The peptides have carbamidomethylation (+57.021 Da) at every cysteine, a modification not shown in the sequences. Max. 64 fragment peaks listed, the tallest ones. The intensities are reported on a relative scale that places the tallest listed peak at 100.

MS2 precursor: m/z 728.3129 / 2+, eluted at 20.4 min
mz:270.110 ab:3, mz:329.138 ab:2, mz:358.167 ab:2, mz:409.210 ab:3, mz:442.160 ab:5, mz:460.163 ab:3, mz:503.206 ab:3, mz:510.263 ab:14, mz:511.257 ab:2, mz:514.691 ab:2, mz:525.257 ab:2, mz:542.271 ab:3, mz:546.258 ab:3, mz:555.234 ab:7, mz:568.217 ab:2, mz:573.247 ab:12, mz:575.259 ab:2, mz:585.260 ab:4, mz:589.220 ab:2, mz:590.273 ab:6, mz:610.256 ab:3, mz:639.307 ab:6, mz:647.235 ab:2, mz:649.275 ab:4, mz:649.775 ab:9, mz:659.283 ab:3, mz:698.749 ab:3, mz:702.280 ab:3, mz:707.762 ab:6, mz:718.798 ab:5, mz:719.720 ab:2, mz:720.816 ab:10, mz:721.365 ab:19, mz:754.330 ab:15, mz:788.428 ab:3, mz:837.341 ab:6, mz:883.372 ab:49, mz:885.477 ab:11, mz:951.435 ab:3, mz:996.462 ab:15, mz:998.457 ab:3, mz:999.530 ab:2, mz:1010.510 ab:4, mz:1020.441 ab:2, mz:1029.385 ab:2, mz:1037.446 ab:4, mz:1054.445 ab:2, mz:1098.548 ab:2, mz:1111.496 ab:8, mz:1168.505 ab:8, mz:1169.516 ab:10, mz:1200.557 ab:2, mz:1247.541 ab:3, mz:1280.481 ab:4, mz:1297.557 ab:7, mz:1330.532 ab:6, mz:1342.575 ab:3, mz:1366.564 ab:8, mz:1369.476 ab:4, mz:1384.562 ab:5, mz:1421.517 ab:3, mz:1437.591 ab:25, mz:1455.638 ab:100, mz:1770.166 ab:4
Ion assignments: 883.372 = y7; 754.330 = y6; 996.462 = y8; 510.263 = y4; 573.247 = b6; 1169.516 = y10 isotope; 1168.505 = y10; 1366.564 = y12-18; 1297.557 = y11; 555.234 = b6-18; 639.307 = y5; 1384.562 = y12; 442.160 = b5-18; 649.275 = y11^2; 702.280 = b7; 460.163 = b5; 270.110 = b3-18; 409.210 = y3; 1029.385 = b10-18
Potential peptides:
* ASEGDIEDETSFR - 99%
PTMs: none
Molecular formula: C59H90N16O27
Calculated mass: 1454.6161 Da
Error: -3.4 ppm
Cleavages seen: 9 of 12
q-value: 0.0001
Residues the ladder does not order: G4-D5, S11-R13

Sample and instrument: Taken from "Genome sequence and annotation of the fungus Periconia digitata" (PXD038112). The biological source of the sample is Periconia digitata. Protease used: trypsin. Which instrument? timsTOF Pro.